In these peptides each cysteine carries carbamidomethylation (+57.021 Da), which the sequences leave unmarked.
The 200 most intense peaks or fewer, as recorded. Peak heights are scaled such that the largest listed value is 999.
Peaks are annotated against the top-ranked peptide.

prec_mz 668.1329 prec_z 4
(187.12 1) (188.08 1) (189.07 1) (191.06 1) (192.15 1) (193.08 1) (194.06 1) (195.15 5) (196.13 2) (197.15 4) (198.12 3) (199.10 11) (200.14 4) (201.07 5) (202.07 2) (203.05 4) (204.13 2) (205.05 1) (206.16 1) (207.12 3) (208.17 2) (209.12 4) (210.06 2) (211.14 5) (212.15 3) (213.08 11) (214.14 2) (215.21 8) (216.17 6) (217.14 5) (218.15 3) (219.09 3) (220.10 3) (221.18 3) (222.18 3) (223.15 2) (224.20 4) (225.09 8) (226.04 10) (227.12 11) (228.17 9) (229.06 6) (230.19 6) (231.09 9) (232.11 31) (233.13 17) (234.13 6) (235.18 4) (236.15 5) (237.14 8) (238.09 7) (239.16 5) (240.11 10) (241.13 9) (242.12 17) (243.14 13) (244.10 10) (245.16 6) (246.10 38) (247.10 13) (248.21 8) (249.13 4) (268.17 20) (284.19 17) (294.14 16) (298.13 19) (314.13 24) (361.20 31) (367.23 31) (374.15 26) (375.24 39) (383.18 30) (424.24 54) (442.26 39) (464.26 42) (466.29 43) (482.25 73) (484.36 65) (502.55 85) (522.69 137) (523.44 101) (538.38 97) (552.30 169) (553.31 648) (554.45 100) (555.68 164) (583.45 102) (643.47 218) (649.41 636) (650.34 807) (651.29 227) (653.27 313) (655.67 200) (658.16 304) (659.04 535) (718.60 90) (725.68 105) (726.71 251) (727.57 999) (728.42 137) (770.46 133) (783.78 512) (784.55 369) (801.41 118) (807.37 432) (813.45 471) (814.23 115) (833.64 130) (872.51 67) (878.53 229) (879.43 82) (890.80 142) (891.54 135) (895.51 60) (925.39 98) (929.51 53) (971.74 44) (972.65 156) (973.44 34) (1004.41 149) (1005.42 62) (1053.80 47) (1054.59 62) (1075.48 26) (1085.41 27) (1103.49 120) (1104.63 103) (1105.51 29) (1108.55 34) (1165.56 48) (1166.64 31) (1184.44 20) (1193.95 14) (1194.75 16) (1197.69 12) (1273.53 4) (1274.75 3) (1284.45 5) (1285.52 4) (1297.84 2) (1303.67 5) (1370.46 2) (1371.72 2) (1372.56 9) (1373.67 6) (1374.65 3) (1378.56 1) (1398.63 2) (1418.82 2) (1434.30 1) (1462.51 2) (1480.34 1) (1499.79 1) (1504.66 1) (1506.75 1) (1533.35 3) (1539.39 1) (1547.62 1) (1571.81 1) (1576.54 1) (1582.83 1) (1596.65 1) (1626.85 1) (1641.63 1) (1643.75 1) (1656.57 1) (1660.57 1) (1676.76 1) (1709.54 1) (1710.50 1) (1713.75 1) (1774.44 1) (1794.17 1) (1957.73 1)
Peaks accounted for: 442.26 -> y7++ | 1165.56 -> y10 +PNA | 583.45 -> y10++ | 649.41 -> y11++ +K[Label:2H(4)] | 466.29 -> y12+++ +V | 727.57 -> y13++ +G | 783.78 -> y14++ +L | 833.64 -> y15++ +V | 890.80 -> y16++ +D | 972.65 -> y17++ +Y | 1054.59 -> y18++ +Y | 770.46 -> y20+++ +TT | 813.45 -> y21+++ +E | 232.11 -> b2 +VK[Label:2H(4)] | 361.20 -> b3 +E | 1004.41 -> b8 | 1103.49 -> b9 +V | 552.30 -> b9++ | 801.41 -> b14++ | 718.60 -> y13-H2O++ | 872.51 -> b7-NH3 | 1085.41 -> b9-H2O | 1075.48 -> a9 | 502.55 -> b13+++ or b8++ | 1005.42 -> b8 13C | 1166.64 -> y10 13C
Putative IDs:
1) VK[Label:2H(4)]ETTYYDVLGVK[Label:2H(4)]PNATQEELK[Label:2H(4)]K[Label:2H(4)]: almost certain, 99%
Mods: a SILAC label on K2, a SILAC label on K13, a SILAC label on K22 and a SILAC label on K23 | Calculated mass: 2668.5015 Da | Precursor error: +0.4 ppm | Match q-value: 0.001 | Protein: DnaJ homolog subfamily A member 1 (DNAJA1, P31689) | Organism: Homo sapiens | Precursor neutral mass: 2668.502 Da

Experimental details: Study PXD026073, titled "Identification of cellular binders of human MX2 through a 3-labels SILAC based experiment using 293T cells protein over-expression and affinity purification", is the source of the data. The sample was taken from Homo sapiens. Conditions of this sample: strain: 293T; material: cell lysate; extract: streptavidin affinity purification. The sample was digested using trypsin. Tandem mass spectra were obtained on LTQ Orbitrap Velos. Low-resolution MS/MS; allow 0.5 m/z on fragment masses.